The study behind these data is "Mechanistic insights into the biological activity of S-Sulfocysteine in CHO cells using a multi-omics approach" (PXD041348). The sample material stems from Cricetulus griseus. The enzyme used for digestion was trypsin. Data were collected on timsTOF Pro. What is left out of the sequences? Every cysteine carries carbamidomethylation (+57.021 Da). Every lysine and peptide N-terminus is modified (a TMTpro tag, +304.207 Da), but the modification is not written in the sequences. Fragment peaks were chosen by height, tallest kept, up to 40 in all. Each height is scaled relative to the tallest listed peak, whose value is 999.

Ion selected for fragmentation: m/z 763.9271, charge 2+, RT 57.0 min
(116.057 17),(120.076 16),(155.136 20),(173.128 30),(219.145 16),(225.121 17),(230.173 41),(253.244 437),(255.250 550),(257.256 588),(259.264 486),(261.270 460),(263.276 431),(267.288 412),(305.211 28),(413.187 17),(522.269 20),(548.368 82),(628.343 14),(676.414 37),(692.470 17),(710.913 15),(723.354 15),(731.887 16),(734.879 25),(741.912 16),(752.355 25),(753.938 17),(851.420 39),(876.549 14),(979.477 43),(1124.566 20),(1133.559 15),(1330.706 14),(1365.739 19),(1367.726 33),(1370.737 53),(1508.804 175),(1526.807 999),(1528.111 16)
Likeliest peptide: GCETVQPK
Match confidence: 90%
Close rivals: nothing close
Mods: only the fixed ones
Molecular formula: C53[13C]14H113N13[15N]4O20S
Monoisotopic mass: 1525.8420 Da
Precursor error: -1.5 ppm
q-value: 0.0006
Observed mass: 1525.840 Da
Order taken from the database: G1-C2, P7-K8
Explained peaks:
305.211 tag ion
522.269 b2
548.368 y2
752.355 b4
851.420 b5
876.549 y5
979.477 b6